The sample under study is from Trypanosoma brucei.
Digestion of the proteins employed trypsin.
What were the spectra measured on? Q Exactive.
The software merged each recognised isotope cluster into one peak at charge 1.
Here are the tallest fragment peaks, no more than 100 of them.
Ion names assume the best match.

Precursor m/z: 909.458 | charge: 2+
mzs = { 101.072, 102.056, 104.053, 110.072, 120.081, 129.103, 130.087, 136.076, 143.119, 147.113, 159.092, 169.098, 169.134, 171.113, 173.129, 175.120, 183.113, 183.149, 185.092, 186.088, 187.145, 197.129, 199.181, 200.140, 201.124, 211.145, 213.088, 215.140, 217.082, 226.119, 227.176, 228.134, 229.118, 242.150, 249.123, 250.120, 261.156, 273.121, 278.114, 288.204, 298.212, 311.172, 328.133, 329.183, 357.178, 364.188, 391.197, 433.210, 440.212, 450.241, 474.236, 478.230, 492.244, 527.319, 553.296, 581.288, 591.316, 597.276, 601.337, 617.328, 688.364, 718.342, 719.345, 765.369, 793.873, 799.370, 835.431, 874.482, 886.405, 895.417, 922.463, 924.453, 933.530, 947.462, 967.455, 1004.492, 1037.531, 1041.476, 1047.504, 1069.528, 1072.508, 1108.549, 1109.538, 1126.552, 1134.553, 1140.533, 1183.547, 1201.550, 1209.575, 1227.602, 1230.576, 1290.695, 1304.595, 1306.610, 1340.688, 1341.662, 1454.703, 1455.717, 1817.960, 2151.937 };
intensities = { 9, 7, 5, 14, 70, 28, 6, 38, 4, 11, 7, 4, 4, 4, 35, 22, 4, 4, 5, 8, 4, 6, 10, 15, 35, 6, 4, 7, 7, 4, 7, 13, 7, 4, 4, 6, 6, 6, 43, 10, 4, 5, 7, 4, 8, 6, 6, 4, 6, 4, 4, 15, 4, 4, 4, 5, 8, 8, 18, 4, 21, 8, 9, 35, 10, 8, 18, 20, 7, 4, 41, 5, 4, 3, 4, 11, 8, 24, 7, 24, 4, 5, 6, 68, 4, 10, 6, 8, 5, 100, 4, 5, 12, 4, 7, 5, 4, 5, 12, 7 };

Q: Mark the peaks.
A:
mz,ion
102.056,imm. E
120.081,imm. F
136.076,imm. Y
173.129,a2
175.120,y1
183.113,b2-H2O
185.092,int(SP)
187.145,int(IT-CO)
197.129,int(IT-H2O)
200.140,int(NI-CO)
201.124,b2
215.140,int(IT)
217.082,int(SE)
228.134,int(NI)
250.120,int(YN-CO)
278.114,int(YN)
288.204,y2
311.172,int(NIT-H2O)
329.183,int(NIT)
364.188,b3
391.197,int(YNI)
478.230,b4
492.244,int(YNIT)
591.316,b5
601.337,y5
688.364,y6
835.431,y7
922.463,y8
1069.528,y9
1108.549,y10-H2O
1109.538,y10-NH3
1126.552,y10
1227.602,y11
1340.688,y12

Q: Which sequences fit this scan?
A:
#1 TVYNITGFSFSPSELR	near certain

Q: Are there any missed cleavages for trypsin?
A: No missed sites.

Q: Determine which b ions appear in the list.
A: b2, b3, b4 and b5.